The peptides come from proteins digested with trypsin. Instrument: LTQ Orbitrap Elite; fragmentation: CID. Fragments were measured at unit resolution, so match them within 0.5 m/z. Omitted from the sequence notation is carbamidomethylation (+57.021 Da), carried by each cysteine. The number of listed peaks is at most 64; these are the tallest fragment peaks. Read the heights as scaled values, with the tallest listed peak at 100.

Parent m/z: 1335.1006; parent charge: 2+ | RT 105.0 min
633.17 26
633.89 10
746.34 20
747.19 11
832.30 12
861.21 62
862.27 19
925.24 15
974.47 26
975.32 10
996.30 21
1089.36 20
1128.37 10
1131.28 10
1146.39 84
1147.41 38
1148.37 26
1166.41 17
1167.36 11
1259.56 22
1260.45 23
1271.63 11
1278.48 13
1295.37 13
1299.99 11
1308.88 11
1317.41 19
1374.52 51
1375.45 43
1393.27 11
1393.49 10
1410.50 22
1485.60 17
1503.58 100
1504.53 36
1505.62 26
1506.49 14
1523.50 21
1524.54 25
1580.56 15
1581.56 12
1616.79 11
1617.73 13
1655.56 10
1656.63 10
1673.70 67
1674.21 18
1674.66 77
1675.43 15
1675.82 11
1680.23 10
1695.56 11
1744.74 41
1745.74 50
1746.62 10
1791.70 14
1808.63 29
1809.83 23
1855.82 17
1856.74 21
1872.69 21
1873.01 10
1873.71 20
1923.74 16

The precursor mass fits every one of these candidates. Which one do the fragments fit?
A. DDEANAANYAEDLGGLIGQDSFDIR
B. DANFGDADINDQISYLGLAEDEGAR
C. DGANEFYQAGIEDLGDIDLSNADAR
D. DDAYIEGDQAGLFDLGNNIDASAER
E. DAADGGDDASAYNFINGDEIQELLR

The peptide is DGANEFYQAGIEDLGDIDLSNADAR (C). Count of matched b and y ions: 2 for A, 4 for B, 24 for C, 1 for D and 2 for E.

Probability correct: 99%
Interpreted peaks: y14 (1503.58); y11 (1146.39); y16 (1673.70); y8 (861.21); y13 (1374.52); y17 M+1 (1745.74); y13 M+1 (1375.45); y17 (1744.74); y11 M+1 (1147.41); y14 M+1 (1504.53); b17 (1808.63); y9 (974.47); y6 (633.17); b13 (1410.50); y12 (1259.56); b14 (1523.50); y18 (1872.69); b9 (996.30); y10 (1089.36); y7 (746.34); y8 M+1 (862.27); y14-H2O (1485.60); b11 (1166.41); b18 (1923.74); b15 (1580.56); b8 (925.24); b17-NH3 (1791.70); y15 M+1 (1617.73); b12-NH3 (1278.48); b12 (1295.37); b15 M+1 (1581.56); b11 M+1 (1167.36); y15 (1616.79); y7 M+1 (747.19); b16 (1695.56); y11-H2O (1128.37); y9 M+1 (975.32); b13-NH3 (1393.49)